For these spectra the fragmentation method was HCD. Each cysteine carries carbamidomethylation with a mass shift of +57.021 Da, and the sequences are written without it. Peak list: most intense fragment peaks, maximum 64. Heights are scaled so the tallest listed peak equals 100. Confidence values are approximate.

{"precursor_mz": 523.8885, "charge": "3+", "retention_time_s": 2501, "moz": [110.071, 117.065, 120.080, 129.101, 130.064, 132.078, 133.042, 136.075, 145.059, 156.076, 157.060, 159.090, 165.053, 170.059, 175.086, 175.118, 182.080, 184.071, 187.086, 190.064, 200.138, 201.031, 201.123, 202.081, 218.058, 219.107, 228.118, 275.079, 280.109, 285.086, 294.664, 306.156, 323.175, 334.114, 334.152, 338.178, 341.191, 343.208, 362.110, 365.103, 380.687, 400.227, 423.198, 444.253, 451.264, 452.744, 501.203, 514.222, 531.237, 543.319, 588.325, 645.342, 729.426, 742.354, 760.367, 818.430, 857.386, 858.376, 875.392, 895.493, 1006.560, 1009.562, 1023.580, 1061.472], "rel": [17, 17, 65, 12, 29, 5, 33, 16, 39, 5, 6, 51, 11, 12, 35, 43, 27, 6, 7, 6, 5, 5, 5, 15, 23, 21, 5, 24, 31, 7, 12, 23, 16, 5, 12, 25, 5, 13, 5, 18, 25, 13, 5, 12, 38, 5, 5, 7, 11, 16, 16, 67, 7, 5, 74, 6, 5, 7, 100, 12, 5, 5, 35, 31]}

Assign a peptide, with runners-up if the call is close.
SGGCFWDN[+0.9840]GHLYR
Posterior probability: 99%
Lower-ranked matches: none

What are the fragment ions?
- 110.071: imm(H)
- 117.065: a2
- 120.080: imm(F)
- 133.042: imm(C(cam))
- 136.075: imm(Y)
- 145.059: b2
- 159.090: imm(W)
- 175.118: y1
- 184.071: b3-H2O
- 190.064: int. GC-CO
- 202.081: b3
- 218.058: int. GC
- 275.079: int. GGC
- 294.664: y4^2
- 306.156: int. FW-CO
- 323.175: y5^2
- 334.114: a4
- 334.152: int. FW
- 338.178: y2
- 362.110: b4
- 380.687: y6^2
- 423.198: int. N[+0.9840]GHL
- 451.264: y3
- 531.237: y8^2
- 588.325: y4
- 645.342: y5
- 760.367: y6
- 857.386: y7-H2O
- 858.376: y7-NH3
- 875.392: y7
- 1061.472: y8

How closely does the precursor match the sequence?
Expected m/z 523.8895; deviation -1.9 ppm.

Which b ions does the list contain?
b2, b3 and b4.

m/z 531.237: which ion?
Peak m/z 531.237 -> y8^2: the last 8 residues (WDNGHLYR), charge 2+.